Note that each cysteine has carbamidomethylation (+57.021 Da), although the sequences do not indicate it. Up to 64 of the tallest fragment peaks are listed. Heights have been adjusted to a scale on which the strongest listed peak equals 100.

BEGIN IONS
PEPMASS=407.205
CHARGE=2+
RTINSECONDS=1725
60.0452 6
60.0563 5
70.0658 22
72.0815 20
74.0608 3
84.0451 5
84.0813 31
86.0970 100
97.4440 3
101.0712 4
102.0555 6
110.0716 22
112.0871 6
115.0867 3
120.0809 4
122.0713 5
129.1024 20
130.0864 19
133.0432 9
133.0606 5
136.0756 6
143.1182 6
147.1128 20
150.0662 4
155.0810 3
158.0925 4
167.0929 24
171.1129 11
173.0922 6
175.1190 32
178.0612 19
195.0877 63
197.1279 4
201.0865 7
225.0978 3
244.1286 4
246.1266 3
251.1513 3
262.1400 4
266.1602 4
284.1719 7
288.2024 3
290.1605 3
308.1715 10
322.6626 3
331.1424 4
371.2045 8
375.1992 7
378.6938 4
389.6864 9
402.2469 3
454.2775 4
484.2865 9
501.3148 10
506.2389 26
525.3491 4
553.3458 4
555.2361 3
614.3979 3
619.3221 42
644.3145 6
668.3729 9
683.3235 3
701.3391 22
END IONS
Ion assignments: 175.1190 [y1+], 375.1992 [y3+], 506.2389 [y4+], 619.3221 [y5+], 378.6938 [y6++], 195.0877 [b2+], 308.1715 [b3+], 158.0925 [y1-NH3+], 290.1605 [b3-H2O+], 167.0929 [a2+], 173.0922 [int(AE-CO)], 201.0865 [int(AE)], 251.1513 [int(HL)], 84.0451 [immonium E-H2O], 86.0970 [immonium L/I], 102.0555 [immonium E], 110.0716 [immonium H], 112.0871 [immonium R-NH3]
Potential peptides: {"GHLMAER": "confident"}
Modified residues: none | Chemical formula: C33H56N12O10S | Calculated mass: 812.3963 Da | Share of listed intensity explained: 50% | Bond coverage: 5 of 6 | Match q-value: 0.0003 | Taxon: Mus musculus

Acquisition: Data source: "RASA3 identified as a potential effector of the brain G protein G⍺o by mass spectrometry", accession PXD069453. The sample was prepared from Mus musculus. Sample conditions: material: whole brain lysate immunoprecipitate; treatment: anti-Gαo IP, GDP; dose: 100 µM nucleotide; extract: gel plug in-gel tryptic digest. The proteins underwent trypsin digestion. Run on Q Exactive Plus, fragmented with HCD.